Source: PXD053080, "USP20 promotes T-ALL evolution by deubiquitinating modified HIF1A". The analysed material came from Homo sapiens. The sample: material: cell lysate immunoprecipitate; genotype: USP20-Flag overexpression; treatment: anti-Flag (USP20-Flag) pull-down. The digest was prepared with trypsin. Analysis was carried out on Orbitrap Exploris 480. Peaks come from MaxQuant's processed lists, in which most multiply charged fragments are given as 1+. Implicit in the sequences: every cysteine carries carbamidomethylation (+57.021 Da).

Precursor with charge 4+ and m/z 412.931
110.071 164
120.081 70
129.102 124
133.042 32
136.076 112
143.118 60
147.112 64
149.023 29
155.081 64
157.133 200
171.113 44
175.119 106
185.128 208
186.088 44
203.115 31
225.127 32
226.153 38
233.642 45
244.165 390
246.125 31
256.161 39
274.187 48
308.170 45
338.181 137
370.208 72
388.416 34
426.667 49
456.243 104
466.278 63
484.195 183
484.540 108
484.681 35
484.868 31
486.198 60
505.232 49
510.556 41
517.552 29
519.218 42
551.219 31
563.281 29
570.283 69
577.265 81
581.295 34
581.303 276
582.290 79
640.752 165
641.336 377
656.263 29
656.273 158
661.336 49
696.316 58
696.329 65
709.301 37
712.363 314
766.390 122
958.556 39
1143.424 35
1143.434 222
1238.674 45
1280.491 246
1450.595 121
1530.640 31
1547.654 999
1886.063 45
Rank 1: TPGLHGDCDDDKYR
Est. probability: 0.99
PTMs: only the fixed ones
Matched intensity: 45%
Cleavages seen: 10 of 13
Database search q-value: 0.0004
Protein: Zinc finger protein-like 1 (ZFPL1, O95159)
Species: Homo sapiens
Order not fixed by the main ion series: G3-L4, G6-D7, C8-D9
Peak annotations: H immonium 110.07, C(cam) immonium 133.04, Y immonium 136.08, int. PG 155.08, a2 171.11, y1 175.12, y3-NH3++ 225.13, y3++ 233.64, int. GLH 308.17, y2 338.18, y3 466.28, y7++ 486.20, y4 581.30, y10++ 640.75, b12++ 656.26, y5 696.33, y9 1143.43, y10 1280.49, y12 1450.60, y13-NH3 1530.64, y13 1547.65